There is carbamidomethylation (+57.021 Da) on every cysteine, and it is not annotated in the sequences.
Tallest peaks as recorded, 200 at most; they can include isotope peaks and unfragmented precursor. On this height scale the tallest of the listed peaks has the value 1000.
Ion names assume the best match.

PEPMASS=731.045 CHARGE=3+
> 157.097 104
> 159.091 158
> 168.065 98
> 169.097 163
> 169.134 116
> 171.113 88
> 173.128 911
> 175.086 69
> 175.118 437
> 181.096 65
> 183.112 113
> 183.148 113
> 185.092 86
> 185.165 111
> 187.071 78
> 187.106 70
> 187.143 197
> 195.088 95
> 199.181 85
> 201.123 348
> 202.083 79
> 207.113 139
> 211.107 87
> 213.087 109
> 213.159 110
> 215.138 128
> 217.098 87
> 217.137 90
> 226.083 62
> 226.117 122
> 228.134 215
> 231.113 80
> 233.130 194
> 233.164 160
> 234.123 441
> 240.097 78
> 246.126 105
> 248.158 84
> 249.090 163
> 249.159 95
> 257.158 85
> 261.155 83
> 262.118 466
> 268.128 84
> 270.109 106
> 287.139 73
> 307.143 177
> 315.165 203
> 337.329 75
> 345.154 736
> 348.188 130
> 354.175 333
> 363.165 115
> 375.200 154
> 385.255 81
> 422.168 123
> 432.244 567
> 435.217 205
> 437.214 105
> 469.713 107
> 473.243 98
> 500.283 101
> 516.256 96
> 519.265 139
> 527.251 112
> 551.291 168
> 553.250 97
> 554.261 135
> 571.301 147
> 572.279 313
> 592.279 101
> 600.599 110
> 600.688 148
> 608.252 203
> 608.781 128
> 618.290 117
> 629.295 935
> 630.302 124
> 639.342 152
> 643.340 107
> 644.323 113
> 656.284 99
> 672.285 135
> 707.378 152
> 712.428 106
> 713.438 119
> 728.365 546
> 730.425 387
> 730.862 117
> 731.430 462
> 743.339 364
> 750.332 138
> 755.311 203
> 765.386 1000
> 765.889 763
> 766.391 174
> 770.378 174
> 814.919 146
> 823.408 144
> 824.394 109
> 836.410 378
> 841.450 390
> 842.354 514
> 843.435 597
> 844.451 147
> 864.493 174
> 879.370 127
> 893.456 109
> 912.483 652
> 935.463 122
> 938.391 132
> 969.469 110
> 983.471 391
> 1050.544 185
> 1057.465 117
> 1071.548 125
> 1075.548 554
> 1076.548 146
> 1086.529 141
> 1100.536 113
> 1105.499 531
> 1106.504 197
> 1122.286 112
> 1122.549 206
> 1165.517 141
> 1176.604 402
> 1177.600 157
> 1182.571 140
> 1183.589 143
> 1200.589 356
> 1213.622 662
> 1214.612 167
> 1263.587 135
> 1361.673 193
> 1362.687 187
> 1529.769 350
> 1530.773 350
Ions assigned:
| m/z | ion |
|---|---|
| 348.188 | y4 |
| 435.217 | y5 |
| 572.279 | y6 |
| 629.295 | y7 |
| 728.365 | y8 |
| 841.450 | y9 |
| 912.483 | y10 |
| 1075.548 | y11 |
| 1176.604 | y12 |
| 1361.673 | y14 |
| 1529.769 | y16 |
| 765.386 | y16++ |
| 814.919 | y17++ |
| 201.123 | b2 |
| 315.165 | b3 |
| 187.106 | y2-NH3 |
| 554.261 | y6-H2O |
| 644.323 | y13-NH3++ |
| 183.112 | b2-H2O |
| 173.128 | a2 |
| 202.083 | int GSG |
| 226.117 | int PAG |
| 345.154 | int NFT-H2O |
| 354.175 | int PAGQ |
| 363.165 | int NFT |
| 375.200 | int INF |
| 618.290 | int PAGQTY |
| 630.302 | y7 iso1 |
| 765.889 | y16++ iso1 |
| 766.391 | y16++ iso2 |
| 1076.548 | y11 iso1 |
| 1177.600 | y12 iso1 |
| 1362.687 | y14 iso1 |
| 1530.773 | y16 iso1 |
Candidate: SINFTVPAGQTYALVGHSGSGK (very strong, 99%)
Cleavages seen: 14 of 21 | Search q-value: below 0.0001 | Source protein: ATP-binding cassette sub-family B member 6 (MEDL_62644, A0A8S3V123) | Observed mass: 2190.113 Da

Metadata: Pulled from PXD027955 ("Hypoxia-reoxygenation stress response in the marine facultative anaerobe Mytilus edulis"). Sample organism: Mytilus edulis. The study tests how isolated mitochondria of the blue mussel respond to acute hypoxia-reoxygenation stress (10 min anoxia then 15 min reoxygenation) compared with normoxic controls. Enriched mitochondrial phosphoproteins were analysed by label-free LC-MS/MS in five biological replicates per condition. Conditions of this sample: material: digestive gland mitochondria; extract: phosphoprotein enrichment; treatment: normoxic control. Protease: trypsin. The instrument used was Q Exactive.